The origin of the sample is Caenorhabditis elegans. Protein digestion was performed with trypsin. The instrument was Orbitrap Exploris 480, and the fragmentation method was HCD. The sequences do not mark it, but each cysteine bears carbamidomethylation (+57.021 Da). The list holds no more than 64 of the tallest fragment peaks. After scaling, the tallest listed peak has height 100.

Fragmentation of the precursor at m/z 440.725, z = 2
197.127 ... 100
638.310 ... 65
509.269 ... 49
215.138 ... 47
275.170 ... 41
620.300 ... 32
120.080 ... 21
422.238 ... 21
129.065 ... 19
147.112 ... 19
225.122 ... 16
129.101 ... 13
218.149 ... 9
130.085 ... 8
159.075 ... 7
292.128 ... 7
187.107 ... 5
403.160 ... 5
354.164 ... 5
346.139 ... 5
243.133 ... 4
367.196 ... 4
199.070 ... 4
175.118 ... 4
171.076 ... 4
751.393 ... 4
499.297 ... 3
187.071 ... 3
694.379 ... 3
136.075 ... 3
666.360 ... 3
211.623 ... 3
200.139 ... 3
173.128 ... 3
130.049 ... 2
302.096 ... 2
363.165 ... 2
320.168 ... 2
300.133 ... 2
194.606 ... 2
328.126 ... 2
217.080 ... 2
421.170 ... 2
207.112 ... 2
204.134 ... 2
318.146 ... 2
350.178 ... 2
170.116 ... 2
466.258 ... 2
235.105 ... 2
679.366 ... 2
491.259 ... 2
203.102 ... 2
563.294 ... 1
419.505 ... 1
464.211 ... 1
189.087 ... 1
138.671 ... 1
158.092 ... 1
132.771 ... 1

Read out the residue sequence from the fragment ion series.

The precursor ion at m/z 440.725 carries charge 2+, so its neutral mass is 879.435 Da.

y series, C-terminal end first, starting from the mass of water plus a proton (19.018):
y1 147.112: +128.094 = K
y2 218.149: +71.037 = A
y3 275.170: +57.021 = G
y4 422.238: +147.068 = F
y5 509.269: +87.031 = S
y6 638.310: +129.041 = E
y7 751.393: +113.083 = L/I
From the last y ion to the whole peptide (MH+): 129.05 = E

For the matched peptide, EIESFGAK, the calculated mass is 879.434 Da. Telling L from I takes more than these masses.

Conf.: secure
Assigned peaks:
- 120.080: Imm-F
- 129.065: int(GA)
- 129.101: y(1)-H2O
- 130.085: y(1)-NH3
- 147.112: y(1)
- 189.087: int(ES-CO)
- 199.070: int(ES-H2O)
- 200.139: y(2)-H2O
- 207.112: int(SF-CO)
- 211.623: y(4)^2+
- 215.138: a(2)
- 217.080: int(ES)
- 218.149: y(2)
- 225.122: b(2)-H2O
- 235.105: int(SF)
- 243.133: b(2)
- 275.170: y(3)
- 292.128: int(SFG)
- 354.164: b(3)-H2O
- 363.165: int(SFGA)
- 367.196: y(7)-H2O^2+
- 421.170: int(ESFG)
- 422.238: y(4)
- 491.259: y(5)-H2O
- 509.269: y(5)
- 620.300: y(6)-H2O
- 638.310: y(6)
- 751.393: y(7)